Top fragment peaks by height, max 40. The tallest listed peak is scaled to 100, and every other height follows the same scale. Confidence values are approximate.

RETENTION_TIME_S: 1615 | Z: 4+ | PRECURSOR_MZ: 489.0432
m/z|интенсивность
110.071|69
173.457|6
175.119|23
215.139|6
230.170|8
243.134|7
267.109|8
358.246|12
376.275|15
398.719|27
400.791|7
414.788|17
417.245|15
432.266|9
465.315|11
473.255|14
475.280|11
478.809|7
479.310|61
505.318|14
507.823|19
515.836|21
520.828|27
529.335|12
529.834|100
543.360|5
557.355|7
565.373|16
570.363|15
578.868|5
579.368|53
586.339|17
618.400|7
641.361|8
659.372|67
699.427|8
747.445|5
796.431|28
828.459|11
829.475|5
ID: [TMT6plex]-K[TMT6plex]GALETVHEILER
Estimated probability: 0.99
PTMs: a TMT 6/10/11-plex tag on the N-terminus and a TMT 6/10/11-plex tag on K1 | Chemical formula: C81[13C]8H151N21[15N]2O25 | Share of listed intensity explained: 73% | Bonds covered: 9 of 12 | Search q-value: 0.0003 | Precursor neutral mass: 1952.144 Da | Residues whose order the peaks leave open: K1-A3, L11-E12
Peak labels:
  175.119 y1
  417.245 y3
  659.372 y5
  796.431 y6
  398.719 y6^2
  358.246 b3^2
  414.788 b4^2
  479.310 b5^2
  529.834 b6^2
  579.368 b7^2
  432.266 b8^3
  475.280 b9^3
  641.361 y5-H2O
  520.828 b6-H2O^2
  570.363 b7-H2O^2
  215.139 LE-CO internal
  243.134 LE internal
  267.109 HE internal
  110.071 Imm-H
  230.170 tag ion

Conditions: The sample was sourced from Arabidopsis thaliana. Sample conditions: material: seedling. The proteins had been digested by trypsin. Acquired on Q Exactive with HCD.